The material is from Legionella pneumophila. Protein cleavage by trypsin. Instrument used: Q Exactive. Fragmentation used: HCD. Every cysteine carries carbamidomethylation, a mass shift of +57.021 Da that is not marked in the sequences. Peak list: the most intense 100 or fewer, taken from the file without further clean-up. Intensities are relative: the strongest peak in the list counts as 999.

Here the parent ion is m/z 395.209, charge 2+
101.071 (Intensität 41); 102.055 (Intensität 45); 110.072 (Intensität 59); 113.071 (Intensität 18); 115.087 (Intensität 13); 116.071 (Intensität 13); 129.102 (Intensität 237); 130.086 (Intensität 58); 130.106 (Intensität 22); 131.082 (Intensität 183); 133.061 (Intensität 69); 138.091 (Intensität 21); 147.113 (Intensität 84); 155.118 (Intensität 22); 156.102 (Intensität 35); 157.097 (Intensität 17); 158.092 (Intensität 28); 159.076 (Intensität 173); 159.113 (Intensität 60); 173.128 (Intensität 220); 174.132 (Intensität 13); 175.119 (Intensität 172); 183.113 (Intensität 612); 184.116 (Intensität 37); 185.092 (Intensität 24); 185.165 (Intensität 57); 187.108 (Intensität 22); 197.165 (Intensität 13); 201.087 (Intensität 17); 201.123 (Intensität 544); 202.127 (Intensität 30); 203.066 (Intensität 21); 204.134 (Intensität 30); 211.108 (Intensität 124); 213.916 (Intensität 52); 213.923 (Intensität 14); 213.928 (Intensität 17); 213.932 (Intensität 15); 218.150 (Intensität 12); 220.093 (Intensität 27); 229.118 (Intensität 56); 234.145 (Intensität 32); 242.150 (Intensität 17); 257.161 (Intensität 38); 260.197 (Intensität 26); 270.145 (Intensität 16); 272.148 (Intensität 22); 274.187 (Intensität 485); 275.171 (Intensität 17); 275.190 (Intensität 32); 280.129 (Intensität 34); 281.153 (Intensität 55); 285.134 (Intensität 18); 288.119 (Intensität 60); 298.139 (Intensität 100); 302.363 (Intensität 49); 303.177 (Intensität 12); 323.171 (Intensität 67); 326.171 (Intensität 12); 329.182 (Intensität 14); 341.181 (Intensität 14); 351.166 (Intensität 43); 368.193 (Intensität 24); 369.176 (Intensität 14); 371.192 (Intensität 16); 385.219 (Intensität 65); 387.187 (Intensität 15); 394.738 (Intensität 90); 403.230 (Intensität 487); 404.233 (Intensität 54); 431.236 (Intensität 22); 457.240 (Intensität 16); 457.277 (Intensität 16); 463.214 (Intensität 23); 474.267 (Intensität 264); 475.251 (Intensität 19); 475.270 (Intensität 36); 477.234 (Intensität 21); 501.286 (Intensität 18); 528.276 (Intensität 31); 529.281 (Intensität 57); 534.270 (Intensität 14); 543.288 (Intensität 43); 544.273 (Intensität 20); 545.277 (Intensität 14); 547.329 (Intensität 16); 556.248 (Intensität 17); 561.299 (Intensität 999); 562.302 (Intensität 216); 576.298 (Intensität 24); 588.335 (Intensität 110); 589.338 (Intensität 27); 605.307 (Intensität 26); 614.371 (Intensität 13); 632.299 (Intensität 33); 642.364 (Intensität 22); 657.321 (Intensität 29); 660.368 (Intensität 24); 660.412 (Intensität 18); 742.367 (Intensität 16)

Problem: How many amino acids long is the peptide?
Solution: Peptide length = 7 residues.

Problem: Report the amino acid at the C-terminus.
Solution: Arginine, R.

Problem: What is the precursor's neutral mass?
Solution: 788.403 Da. Working: subtract the proton mass 1.00728 from the m/z, then multiply by 2.

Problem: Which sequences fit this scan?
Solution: EVSAEVR
Estimated confidence: 99%
Competing matches: none close

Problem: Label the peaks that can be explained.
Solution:
a1: 102.055
SA-CO internal: 131.082
y1-NH3: 158.092
SA internal: 159.076
VS-CO internal: 159.113
y1: 175.119
VS internal: 187.108
AE internal: 201.087
a2: 201.123
a2 M+1: 202.127
b2-H2O: 211.108
b2: 229.118
y2-NH3: 257.161
y5-H2O²⁺: 272.148
y2: 274.187
y2 M+1: 275.190
y5²⁺: 281.153
SAE internal: 288.119
b3-H2O: 298.139
b4-H2O: 369.176
y3-H2O: 385.219
b4: 387.187
y3: 403.230
y3 M+1: 404.233
y4-NH3: 457.240
y4: 474.267
y4 M+1: 475.270
y5-H2O: 543.288
y5-NH3: 544.273
y5-NH3 M+1: 545.277
y5: 561.299
y5 M+1: 562.302
y6: 660.368